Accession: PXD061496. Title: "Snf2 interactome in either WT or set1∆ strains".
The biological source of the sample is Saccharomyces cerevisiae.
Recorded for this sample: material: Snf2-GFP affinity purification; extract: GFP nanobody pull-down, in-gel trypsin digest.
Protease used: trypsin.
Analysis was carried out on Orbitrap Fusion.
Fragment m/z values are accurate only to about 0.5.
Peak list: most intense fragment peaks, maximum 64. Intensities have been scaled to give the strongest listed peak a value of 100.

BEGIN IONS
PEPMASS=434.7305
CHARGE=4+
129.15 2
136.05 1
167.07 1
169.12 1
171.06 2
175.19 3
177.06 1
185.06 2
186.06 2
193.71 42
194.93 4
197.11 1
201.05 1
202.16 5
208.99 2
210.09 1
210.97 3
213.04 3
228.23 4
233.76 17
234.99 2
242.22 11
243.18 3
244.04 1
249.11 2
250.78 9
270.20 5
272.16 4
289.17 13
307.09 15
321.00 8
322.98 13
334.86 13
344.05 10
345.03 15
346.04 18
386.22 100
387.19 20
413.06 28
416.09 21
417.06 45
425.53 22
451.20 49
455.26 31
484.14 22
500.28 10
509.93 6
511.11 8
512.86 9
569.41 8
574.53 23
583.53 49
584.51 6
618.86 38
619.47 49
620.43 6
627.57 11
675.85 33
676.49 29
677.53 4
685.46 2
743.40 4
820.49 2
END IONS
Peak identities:
mz,ion
175.19,y1 +R
289.17,y2 +N
386.22,y3 +P
193.71,y3^2+
500.28,y4 +N
250.78,y4^2+
213.04,b2 +VI
509.93,b8^2+
583.53,b9^2+ +F
618.86,b10^2+ +A
413.06,b10^3+
675.85,b11^2+ +N
451.20,b11^3+
272.16,y2-17
574.53,b9-18^2+
387.19,y3 iso1
Sequence: VIYHLH(+57.02)PTFANPNR (0.55); else VIYH(+57.02)LHPTFANPNR (0.10); else (+57.02)-VIYHLHPTFANPNR (0.10)
Measured neutral mass: 1734.893 Da